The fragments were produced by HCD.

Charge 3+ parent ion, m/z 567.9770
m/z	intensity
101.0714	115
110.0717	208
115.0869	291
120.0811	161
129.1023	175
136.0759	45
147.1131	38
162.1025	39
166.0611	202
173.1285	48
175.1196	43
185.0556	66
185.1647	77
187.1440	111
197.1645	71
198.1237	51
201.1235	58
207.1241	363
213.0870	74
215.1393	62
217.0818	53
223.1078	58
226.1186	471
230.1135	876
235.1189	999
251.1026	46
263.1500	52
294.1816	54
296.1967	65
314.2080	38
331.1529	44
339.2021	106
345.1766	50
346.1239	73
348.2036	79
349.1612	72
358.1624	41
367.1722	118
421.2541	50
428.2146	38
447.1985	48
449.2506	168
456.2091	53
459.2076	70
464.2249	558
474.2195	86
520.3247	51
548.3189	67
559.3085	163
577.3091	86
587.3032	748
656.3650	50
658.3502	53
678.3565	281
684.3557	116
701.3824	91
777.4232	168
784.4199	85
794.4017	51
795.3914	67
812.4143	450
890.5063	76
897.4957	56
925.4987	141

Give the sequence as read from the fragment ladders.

In neutral form, the 3+ precursor at m/z 567.9770 has a mass of 1700.909 Da.

y series, read from the C-terminus, starting from water plus a proton (19.018):
y2 230.1135: +211.0957 = a gap that could be N + P
y3 367.1722: +137.0587 = H
y4 464.2249: +97.0527 = P
y5 577.3091: +113.0842 = L/I
y6 678.3565: +101.0474 = T
y7 777.4232: +99.0667 = V
y8 890.5063: +113.0831 = L/I
From the last y ion up to MH+: 811.41 = residues not identified by this step

b series, read from the N-terminus, beginning at a proton (1.007):
b? 345.1766: +344.1693 = residues not identified by this step
b? 474.2195: +129.0429 = E
b? 587.3032: +113.0837 = L/I
b? 684.3557: +97.0525 = P
b? 812.4143: +128.0586 = Q
b? 925.4987: +113.0844 = L/I

That gives <344.1693>ELPQLVTLPH<211.0957>; these steps do not settle the rest. Leu and Ile weigh the same, so both are written L.

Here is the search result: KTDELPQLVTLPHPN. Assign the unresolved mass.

- KTD: calculated 344.170, observed 344.1693
- PN: calculated 211.096, observed 211.0957
Total: 1700.910 Da calculated, 1700.909 Da from the precursor.

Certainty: 99%
What each peak is: 230.1135: y2 | 367.1722: y3 | 464.2249: y4 | 577.3091: y5 | 678.3565: y6 | 777.4232: y7 | 890.5063: y8 | 345.1766: b3 | 474.2195: b4 | 587.3032: b5 | 684.3557: b6 | 812.4143: b7 | 925.4987: b8 | 213.0870: y2-17 | 349.1612: y3-18 | 447.1985: y4-17 | 456.2091: b4-18 | 794.4017: b7-18 | 795.3914: b7-17 | 559.3085: a5 | 656.3650: a6 | 784.4199: a7 | 173.1285: int(VT-28) | 187.1440: int(TL-28) | 198.1237: int(PQ-28) | 201.1235: int(VT) | 207.1241: int(PH-28) | 215.1393: int(TL) | 217.0818: int(TD) | 226.1186: int(PQ) | 235.1189: int(PH) | 296.1967: int(LVT-18) | 314.2080: int(LVT) | 339.2021: int(LPQ) | 346.1239: int(TDE) | 348.2036: int(LPH) | 358.1624: int(DEL) | 449.2506: int(TLPH) | 459.2076: int(TDEL) | 101.0714: immonium Q | 110.0717: immonium H